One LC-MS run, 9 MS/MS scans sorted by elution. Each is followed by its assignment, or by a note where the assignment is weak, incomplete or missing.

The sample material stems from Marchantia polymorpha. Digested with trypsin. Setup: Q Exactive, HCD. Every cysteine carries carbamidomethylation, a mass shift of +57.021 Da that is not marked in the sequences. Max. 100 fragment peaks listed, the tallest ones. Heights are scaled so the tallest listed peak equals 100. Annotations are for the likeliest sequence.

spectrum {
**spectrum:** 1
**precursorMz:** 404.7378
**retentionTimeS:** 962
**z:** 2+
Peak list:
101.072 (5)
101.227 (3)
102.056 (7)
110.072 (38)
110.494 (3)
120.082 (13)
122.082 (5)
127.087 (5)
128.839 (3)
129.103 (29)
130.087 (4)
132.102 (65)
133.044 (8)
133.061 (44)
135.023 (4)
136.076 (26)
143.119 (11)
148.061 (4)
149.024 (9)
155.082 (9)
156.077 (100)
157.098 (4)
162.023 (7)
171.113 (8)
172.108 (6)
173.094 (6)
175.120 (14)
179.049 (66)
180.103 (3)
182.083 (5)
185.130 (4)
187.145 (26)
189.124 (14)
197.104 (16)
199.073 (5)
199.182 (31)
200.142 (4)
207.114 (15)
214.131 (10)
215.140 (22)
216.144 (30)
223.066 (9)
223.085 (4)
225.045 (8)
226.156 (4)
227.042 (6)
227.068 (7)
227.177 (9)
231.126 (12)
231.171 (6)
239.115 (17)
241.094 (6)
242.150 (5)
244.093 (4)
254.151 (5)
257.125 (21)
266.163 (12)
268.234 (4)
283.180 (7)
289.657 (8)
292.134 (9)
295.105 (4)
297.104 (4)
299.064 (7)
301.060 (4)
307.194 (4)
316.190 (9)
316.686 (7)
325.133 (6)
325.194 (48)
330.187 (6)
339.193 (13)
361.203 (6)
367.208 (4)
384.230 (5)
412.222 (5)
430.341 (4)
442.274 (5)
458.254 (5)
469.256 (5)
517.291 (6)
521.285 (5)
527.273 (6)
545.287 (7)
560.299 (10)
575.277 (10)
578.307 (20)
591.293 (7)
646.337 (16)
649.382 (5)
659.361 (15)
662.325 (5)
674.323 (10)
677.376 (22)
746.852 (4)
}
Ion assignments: y1 132.102, imm. H 110.072, b7 677.376, b6 578.307, b7-H2O 659.361, b7++ 339.193, b2 266.163, b6-H2O 560.299, b6++ 289.657, b7-H2O++ 330.187, y2 231.171, a7 649.382, b5 521.285, b3 367.208
Potential peptides: {"KHTGPGVL": "90%"}

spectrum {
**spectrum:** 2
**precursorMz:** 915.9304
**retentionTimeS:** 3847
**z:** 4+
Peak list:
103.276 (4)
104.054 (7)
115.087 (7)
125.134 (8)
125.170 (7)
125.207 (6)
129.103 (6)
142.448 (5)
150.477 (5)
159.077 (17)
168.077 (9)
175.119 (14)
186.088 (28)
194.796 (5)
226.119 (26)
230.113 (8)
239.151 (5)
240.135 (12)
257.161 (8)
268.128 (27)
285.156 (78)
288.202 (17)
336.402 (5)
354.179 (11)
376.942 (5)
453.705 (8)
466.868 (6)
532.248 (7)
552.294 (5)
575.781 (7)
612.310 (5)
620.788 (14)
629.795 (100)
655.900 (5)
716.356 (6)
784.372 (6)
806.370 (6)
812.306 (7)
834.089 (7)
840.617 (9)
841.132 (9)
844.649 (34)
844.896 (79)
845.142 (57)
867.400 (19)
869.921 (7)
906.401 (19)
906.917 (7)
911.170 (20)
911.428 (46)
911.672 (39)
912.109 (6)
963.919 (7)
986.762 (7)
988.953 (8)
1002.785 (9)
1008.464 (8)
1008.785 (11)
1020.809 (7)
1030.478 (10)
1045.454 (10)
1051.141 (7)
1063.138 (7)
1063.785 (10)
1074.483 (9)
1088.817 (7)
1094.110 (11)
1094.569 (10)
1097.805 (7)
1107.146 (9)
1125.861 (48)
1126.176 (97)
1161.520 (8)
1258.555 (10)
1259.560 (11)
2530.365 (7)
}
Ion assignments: b3 285.156, y28+++ 1125.861, p-NH3++++ 911.428, p-NH3++++ isotope 911.672, b2 186.088, b3-NH3 268.128, p-H2O++++ 911.170, y14++ 867.400, y2 288.202, y1 175.119, internal PQQ 354.179, b2-H2O 168.077, a3 257.161, imm. M 104.054, y9++ 575.781, y6 806.370
Potential peptides: {"QGVPQQQTCDATRVDLEPQTQETKDEEMELR via the M+1 peak": "60%"}

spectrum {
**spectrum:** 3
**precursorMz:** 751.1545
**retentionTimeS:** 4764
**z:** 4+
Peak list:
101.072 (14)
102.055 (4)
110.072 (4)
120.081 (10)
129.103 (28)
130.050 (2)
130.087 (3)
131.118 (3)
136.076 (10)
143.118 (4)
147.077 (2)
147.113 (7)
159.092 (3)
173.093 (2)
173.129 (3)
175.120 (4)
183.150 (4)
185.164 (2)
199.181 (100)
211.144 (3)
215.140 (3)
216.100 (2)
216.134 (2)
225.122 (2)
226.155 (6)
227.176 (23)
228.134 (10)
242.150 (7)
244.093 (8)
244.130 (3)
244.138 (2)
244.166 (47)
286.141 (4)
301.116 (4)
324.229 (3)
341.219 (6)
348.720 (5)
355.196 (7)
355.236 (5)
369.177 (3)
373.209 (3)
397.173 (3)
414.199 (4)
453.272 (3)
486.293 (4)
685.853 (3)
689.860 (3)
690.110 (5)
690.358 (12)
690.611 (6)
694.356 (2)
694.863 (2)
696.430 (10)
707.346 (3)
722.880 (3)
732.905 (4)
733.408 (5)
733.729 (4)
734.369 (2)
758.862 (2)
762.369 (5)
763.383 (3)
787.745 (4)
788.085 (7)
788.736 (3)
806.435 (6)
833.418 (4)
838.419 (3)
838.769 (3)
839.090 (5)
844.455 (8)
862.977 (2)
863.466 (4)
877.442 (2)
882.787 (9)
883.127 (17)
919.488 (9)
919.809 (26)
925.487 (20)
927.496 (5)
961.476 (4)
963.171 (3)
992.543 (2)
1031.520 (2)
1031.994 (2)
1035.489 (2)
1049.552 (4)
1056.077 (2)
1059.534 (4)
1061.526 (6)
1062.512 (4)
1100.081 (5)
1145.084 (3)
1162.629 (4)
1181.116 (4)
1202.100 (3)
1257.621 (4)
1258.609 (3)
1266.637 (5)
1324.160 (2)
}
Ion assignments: a2 199.181, y2 244.166, y1-H2O 129.103, b24+++ 919.809, b2 227.176, y24+++ 925.487, y23+++ isotope 883.127, imm. Q 101.072, y6 696.430, imm. Y 136.076, imm. F 120.081, y23+++ 882.787, internal QD 244.093, y22+++ 844.455, internal IQ 242.150, y20+++ isotope 788.085, y3-H2O 355.196, y1 147.113, y2-H2O 226.155, y14++ 806.435, y19+++ 733.408, y6++ 348.720, b3 355.236, y16++ 927.496, y13++ 732.905, imm. E 102.055, internal QDG 301.116, y4 486.293, y20++ 1181.116, internal IQDG 414.199, internal PI-CO 183.150, y20+++ 787.745, imm. H 110.072, y9 1049.552, y10 1162.629, internal DGL 286.141, b11-H2O 1258.609, internal PILE 453.272, y25+++ 963.171, y3 373.209, internal PI 211.144, y1-NH3 130.087, internal PIL 324.229, y15++ 862.977, internal QD-CO 216.100, y18++ 1056.077, b18+++ 694.356, internal SK 216.134
Potential peptides: {"LIQDGLYSEKEIFSSKLESHPILEPK via the M+1 peak": "99%"}

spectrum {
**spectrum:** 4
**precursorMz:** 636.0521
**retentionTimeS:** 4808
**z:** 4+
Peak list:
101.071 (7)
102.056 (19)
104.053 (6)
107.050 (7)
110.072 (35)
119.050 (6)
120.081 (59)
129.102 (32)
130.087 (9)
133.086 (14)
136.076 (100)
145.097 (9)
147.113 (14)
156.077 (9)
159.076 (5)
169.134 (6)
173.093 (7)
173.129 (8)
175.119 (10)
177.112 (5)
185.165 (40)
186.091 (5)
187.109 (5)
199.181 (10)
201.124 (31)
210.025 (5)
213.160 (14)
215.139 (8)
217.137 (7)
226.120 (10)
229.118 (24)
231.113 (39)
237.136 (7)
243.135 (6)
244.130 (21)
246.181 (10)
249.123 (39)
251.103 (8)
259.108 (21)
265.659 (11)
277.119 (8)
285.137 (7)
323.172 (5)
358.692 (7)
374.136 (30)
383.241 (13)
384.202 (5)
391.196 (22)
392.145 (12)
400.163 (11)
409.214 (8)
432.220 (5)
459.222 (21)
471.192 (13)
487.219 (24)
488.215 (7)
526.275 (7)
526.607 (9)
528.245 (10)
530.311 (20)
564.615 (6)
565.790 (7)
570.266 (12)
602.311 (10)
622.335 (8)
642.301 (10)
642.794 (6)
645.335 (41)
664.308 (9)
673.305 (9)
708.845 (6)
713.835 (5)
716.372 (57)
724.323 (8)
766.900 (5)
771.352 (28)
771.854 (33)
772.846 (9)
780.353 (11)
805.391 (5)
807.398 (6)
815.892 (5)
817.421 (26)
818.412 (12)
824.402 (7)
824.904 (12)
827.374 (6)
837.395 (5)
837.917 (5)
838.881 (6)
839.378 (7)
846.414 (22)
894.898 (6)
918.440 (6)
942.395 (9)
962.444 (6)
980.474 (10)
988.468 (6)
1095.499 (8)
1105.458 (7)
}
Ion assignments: imm. Y 136.076, imm. F 120.081, y6 716.372, y5 645.335, a2 249.123, imm. H 110.072, b13-NH3++ 771.854, y1-H2O 129.102, internal LS 201.124, b3-H2O 374.136, b13-H2O++ 771.352, y7 817.421, internal DL 229.118, b4-H2O 487.219, b2-H2O 259.108, y4 530.311, a1 102.056, y1 147.113, y3 383.241, b3 392.145, internal DFH 400.163, b13++ 780.353, y4++ 265.659, y8 980.474, y2 246.181, b11++ 673.305, internal TA-CO 145.097, y1-NH3 130.087, b11-H2O++ 664.308, y9 1095.499, y7++ 409.214, b2 277.119, internal LS-CO 173.129, internal TA 173.093, internal FH 285.137, y6++ 358.692, internal HV 237.136, imm. M 104.053, internal FHV 384.202, y5++ 323.172, b12-H2O++ 713.835
Potential peptides: {"EFDLLSMKHEDVDYTADFHVK via the M+2 peak": "99%"}

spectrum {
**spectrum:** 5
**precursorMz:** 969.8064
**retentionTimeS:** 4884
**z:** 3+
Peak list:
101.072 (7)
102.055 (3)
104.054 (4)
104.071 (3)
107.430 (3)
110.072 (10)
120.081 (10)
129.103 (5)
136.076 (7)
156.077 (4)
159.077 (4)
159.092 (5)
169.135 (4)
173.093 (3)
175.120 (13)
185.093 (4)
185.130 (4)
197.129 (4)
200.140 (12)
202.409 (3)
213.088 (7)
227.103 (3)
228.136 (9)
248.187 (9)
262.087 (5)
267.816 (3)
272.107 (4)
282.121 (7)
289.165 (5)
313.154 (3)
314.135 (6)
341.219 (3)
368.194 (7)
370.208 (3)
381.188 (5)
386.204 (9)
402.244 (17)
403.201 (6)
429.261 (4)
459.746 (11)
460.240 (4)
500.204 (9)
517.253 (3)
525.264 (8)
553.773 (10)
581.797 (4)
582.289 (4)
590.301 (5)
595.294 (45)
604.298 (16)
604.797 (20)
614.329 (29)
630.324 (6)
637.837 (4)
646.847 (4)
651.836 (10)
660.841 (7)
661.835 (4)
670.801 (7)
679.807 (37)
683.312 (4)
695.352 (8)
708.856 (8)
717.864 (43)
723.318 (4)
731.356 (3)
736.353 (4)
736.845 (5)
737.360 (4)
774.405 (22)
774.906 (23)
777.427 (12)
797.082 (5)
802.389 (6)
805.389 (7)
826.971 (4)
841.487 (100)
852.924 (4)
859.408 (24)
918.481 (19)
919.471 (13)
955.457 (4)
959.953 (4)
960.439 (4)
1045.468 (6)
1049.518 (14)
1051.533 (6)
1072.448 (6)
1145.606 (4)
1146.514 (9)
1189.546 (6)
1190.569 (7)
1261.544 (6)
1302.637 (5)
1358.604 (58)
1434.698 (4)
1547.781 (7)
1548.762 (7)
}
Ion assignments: y13 1358.604, b12-H2O++ 595.294, b14++ 717.864, y13++ 679.807, y5 614.329, y8 859.408, b15++ isotope 774.906, b15++ 774.405, b12++ isotope 604.797, b9 918.481, y3 402.244, b12++ 604.298, b10 1049.518, y1 175.120, internal IN-CO 200.140, b9++ 459.746, b13-H2O++ 651.836, b11++ 553.773, imm. H 110.072, internal IN 228.136, y11 1146.514, internal GTIN 386.204, b14-H2O++ 708.856, b10++ 525.264, b8 805.389, b3 282.121, y13-H2O++ 670.801, b15 1547.781, internal PD 213.088, b13++ 660.841, y12 1261.544, y10 1045.468, y7 802.389, internal PDT 314.135, b8++ 403.201, b4 381.188, y2 289.165, b14 1434.698, imm. M 104.054, internal GT 159.077, internal PD-CO 185.093, y14++ 736.353, internal INI 341.219, imm. E 102.055
Potential peptides: {"SGHVSHSLLMGTINIPDTGEGGMPDLNR via the M+2 peak": "99%"}

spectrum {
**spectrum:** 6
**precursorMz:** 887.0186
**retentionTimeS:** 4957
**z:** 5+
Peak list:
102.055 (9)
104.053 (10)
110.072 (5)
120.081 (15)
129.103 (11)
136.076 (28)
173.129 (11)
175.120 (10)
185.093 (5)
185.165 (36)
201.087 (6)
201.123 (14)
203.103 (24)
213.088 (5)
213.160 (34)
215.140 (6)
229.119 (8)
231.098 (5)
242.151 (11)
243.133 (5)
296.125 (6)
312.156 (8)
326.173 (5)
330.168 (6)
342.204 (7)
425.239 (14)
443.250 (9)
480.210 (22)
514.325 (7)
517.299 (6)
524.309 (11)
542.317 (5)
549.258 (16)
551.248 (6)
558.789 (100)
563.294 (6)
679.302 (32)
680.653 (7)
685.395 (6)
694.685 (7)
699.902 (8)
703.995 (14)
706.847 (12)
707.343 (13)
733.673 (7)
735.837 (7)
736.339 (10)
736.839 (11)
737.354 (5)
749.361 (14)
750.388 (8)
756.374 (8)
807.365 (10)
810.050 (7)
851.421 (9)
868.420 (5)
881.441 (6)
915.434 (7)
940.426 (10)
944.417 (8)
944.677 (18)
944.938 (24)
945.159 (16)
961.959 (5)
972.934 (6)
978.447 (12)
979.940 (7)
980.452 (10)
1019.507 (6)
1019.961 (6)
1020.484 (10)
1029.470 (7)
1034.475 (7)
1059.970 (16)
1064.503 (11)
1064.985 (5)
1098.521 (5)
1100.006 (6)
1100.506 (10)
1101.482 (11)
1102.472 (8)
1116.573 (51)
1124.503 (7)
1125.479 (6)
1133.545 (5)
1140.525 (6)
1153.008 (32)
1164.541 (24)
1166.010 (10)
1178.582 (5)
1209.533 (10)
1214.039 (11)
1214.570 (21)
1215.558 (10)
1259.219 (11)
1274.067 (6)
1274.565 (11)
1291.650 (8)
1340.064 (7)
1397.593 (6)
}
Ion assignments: a2 185.165, b2 213.160, y19++ 1153.008, y17++ 1059.970, b4-H2O 425.239, b5-H2O 524.309, y21++ isotope 1274.565, y20++ 1209.533, y1 175.120, y6 807.365, imm. M 104.053, imm. E 102.055, b4 443.250, internal ETV-H2O 312.156, b3 342.204, y18++ 1124.503, y8 1034.475, y16++ 979.940, y15++ 915.434, a5 514.325, y21++ 1274.067, y4 563.294, internal ETV 330.168, y9 1133.545, b5 542.317, imm. H 110.072
Potential peptides: {"VLETVLPPRPSSQMTDMELGECEETTLHDVNIEDEMKR via the M+2 peak": "65%", "VLETVLPPRPSSQ(deam)MTDMELGECEETTLHDVNIEDEMKR via the M+1 peak": "25%"}

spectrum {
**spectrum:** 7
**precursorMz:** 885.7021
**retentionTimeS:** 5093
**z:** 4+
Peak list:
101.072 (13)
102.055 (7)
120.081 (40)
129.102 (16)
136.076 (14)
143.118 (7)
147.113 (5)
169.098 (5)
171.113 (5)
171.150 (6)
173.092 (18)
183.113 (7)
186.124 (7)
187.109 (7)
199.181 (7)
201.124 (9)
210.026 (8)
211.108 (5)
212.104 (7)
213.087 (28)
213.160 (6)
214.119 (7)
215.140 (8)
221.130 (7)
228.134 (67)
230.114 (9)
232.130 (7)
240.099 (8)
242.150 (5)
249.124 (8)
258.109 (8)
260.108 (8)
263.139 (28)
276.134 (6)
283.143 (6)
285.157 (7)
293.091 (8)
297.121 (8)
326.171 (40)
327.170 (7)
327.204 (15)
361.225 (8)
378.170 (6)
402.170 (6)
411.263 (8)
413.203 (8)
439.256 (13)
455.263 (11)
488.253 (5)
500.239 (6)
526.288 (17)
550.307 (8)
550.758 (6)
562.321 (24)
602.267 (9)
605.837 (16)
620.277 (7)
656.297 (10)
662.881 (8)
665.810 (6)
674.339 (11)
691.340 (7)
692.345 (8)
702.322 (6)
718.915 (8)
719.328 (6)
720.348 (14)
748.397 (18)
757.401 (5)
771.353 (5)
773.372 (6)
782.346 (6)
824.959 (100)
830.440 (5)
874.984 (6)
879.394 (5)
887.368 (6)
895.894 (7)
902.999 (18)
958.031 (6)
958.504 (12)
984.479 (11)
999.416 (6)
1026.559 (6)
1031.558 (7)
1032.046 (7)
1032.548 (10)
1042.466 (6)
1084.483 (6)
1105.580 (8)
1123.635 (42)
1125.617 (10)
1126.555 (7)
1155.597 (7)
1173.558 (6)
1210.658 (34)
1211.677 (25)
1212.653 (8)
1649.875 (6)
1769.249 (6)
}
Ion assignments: y15++ 824.959, b2 228.134, y10 1123.635, internal PDL 326.171, imm. F 120.081, y11 1210.658, y10++ 562.321, y17++ 902.999, internal PDLIS 526.288, y11++ 605.837, y1-H2O 129.102, b3 327.204, internal PDLI 439.256, imm. Q 101.072, y18-NH3++ 958.504, y6 674.339, b4 455.263, internal LISP 411.263, y13++ 718.915, y15+++ 550.307, y19++ 1031.558, y21++ 1155.597, imm. E 102.055, internal QGV 285.157, y18-H2O++ 958.031, y9 1026.559, y7 830.440, b2-NH3 211.108, b7 771.353, y1 147.113
Potential peptides: {"LNVQSNDNNTQTFEQGVPDLISPPVRPPGFEK via the M+2 peak": "85%"}

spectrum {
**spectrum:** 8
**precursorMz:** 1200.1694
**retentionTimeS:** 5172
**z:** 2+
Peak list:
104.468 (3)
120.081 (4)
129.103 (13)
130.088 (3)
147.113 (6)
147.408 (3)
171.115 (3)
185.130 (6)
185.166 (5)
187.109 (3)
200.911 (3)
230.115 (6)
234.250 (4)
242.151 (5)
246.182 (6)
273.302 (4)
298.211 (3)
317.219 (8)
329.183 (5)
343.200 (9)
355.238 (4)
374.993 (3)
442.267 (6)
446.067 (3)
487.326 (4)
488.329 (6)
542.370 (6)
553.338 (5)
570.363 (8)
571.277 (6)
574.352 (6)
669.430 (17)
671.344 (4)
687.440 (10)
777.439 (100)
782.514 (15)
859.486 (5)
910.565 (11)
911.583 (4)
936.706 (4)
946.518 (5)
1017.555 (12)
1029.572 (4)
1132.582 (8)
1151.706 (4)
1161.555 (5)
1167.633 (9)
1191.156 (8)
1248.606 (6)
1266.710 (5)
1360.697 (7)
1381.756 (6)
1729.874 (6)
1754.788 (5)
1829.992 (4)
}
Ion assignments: b6 669.430, b7 782.514, y1-H2O 129.103, y11 1017.555, b8 910.565, y7 687.440, internal TQI 343.200, b5 570.363, y3 317.219, y12 1132.582, p-NH3++ 1191.156, y14 1360.697, y6 574.352, internal VTQI 442.267, y2 246.182, y17 1729.874, b12 1381.756, y1 147.113, internal GLA 242.151, y10 946.518, b5-NH3 553.338, y9 859.486, internal VTQ 329.183, b10 1151.706, y5 487.326, y1-NH3 130.088
Potential peptides: {"KVTQIVLQQLDDASGDISGLAVK via the M+1 peak": "99%"}

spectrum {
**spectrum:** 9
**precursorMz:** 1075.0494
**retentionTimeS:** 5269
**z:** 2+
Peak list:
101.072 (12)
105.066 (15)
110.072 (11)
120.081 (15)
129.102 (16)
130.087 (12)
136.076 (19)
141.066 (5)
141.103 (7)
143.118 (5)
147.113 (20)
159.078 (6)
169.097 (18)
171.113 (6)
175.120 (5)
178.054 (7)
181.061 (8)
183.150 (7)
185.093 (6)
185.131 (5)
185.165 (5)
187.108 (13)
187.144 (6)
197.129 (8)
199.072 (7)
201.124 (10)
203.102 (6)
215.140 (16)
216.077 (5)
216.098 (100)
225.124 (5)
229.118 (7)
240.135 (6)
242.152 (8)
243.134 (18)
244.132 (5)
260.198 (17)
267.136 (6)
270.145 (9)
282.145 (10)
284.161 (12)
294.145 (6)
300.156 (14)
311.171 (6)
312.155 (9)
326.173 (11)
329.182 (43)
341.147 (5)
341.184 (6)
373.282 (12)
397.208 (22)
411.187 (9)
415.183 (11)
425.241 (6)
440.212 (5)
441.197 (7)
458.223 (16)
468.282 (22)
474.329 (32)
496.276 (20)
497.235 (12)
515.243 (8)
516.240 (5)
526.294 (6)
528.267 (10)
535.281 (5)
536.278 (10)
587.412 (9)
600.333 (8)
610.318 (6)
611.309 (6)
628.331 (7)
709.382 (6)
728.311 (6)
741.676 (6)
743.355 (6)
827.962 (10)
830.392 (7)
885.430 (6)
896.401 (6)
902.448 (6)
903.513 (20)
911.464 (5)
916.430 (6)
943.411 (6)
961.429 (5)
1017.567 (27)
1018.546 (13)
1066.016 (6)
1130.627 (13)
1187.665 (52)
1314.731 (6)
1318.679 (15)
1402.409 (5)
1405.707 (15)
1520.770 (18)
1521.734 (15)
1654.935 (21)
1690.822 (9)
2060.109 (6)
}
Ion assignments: b2 216.098, y11 1187.665, b3 329.182, y4 474.329, y9 1017.567, y1 147.113, y8 903.513, internal LE 243.134, y14 1520.770, y2 260.198, internal IT 215.140, y1-H2O 129.102, b4 458.223, internal LEG 300.156, y10 1130.627, b5-H2O 497.235, y1-NH3 130.087, imm. Q 101.072, y3 373.282, internal EGLD 415.183, internal LD-CO 201.124, internal LEG-H2O 282.145, b3-NH3 312.155, y5 587.412, internal QL 242.152, internal IT-H2O 197.129, a6 600.333, b5 515.243, b2-NH3 199.072, internal LD 229.118, b4-NH3 441.197, b6 628.331, b8 830.392, internal GL 171.113, b6-NH3 611.309, internal IT-CO 187.144, b9-H2O 943.411, b7 743.355, b3-H2O 311.171, b6-H2O 610.318, b9 961.429, b4-H2O 440.212, internal GL-CO 143.118, internal LE-H2O 225.124
Potential peptides: {"SQLEGLDSMGLNSNDITLLK via the M+1 peak": "99%"}